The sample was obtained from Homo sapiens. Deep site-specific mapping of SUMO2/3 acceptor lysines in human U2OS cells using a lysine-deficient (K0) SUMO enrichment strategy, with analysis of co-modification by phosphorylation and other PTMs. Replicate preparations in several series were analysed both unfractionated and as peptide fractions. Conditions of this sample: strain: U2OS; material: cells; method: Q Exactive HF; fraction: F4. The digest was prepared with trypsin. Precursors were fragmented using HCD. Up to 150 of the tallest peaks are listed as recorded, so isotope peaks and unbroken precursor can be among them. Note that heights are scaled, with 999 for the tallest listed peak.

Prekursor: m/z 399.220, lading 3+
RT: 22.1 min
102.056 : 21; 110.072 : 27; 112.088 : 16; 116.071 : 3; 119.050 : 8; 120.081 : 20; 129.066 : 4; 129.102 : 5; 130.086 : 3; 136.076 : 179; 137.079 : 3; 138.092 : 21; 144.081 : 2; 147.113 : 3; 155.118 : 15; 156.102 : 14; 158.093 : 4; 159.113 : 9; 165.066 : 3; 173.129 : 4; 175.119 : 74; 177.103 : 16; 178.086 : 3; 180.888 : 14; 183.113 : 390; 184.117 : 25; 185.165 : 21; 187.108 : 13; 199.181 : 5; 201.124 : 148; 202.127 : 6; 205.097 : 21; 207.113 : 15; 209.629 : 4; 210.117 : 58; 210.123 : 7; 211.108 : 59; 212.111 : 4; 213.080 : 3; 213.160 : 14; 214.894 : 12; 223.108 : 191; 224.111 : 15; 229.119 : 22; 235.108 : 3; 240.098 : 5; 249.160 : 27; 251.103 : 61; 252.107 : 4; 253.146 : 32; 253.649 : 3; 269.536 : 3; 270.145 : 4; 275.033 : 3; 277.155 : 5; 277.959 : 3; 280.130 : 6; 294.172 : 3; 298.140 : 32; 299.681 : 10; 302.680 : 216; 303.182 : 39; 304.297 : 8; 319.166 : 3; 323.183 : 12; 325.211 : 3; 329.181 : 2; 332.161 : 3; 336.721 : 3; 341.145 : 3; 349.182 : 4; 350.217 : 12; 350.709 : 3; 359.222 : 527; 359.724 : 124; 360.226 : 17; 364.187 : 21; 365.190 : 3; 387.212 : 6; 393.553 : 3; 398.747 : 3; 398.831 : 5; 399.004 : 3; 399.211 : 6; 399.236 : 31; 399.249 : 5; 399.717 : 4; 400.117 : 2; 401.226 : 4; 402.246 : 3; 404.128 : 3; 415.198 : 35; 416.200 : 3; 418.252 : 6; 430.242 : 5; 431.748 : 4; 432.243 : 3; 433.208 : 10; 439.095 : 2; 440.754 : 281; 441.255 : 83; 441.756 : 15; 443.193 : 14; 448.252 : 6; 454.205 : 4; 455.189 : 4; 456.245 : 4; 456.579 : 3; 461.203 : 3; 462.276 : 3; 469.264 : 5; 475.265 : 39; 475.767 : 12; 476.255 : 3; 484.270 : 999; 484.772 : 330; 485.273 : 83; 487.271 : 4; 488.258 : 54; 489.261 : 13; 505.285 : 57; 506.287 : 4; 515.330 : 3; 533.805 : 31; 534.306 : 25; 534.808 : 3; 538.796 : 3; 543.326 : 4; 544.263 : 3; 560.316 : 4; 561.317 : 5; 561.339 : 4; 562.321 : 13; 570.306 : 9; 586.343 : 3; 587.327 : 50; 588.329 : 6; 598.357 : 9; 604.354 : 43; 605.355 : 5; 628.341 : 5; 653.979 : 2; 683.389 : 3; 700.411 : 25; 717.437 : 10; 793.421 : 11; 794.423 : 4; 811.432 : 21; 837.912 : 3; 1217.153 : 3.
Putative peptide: EVSYIVSSRR [almost certain]
Mods: none; Matched intensity: 80%; Backbone bonds with an ion: 8 of 9; Measured neutral mass: 1194.638 Da; Order not fixed by the main ion series: S8-R9
Annotated peaks: {"102.06": "a1", "112.09": "imm R-NH3", "136.08": "imm Y", "137.08": "imm Y+i", "158.09": "y1-NH3", "159.11": "internal VS-CO", "175.12": "y1", "185.17": "internal IV-CO", "187.11": "internal VS", "201.12": "a2", "202.13": "a2+i", "209.63": "y3²⁺", "211.11": "b2-H2O", "212.11": "b2-H2O+i", "213.16": "internal IV", "223.11": "internal SY-CO", "224.11": "internal SY-CO+i", "229.12": "b2", "249.16": "internal YI-CO", "251.10": "internal SY", "252.11": "internal SY+i", "253.15": "y4²⁺", "253.65": "y4²⁺+i", "277.16": "internal YI", "294.17": "y7³⁺", "298.14": "b3-H2O", "302.68": "y5²⁺", "303.18": "y5²⁺+i", "323.18": "y8³⁺", "350.22": "y6-H2O²⁺", "350.71": "y6-NH3²⁺", "359.22": "y6²⁺", "359.72": "y6²⁺+i", "360.23": "y6²⁺+2i", "364.19": "internal SYI", "365.19": "internal SYI+i", "401.23": "y3-NH3", "418.25": "y3", "430.24": "internal VSSR", "431.75": "y7-H2O²⁺", "432.24": "y7-NH3²⁺", "440.75": "y7²⁺", "441.26": "y7²⁺+i", "441.76": "y7²⁺+2i", "461.20": "b4-H2O", "475.27": "y8-H2O²⁺", "475.77": "y8-H2O²⁺+i", "484.27": "y8²⁺", "484.77": "y8²⁺+i", "485.27": "y8²⁺+2i", "487.27": "y4-H2O", "488.26": "y4-NH3", "489.26": "y4-NH3+i", "505.29": "y4", "506.29": "y4+i", "533.81": "y9²⁺", "534.31": "y9²⁺+i", "534.81": "y9²⁺+2i", "586.34": "y5-H2O", "587.33": "y5-NH3", "588.33": "y5-NH3+i", "604.35": "y5", "605.36": "y5+i", "700.41": "y6-NH3", "717.44": "y6"}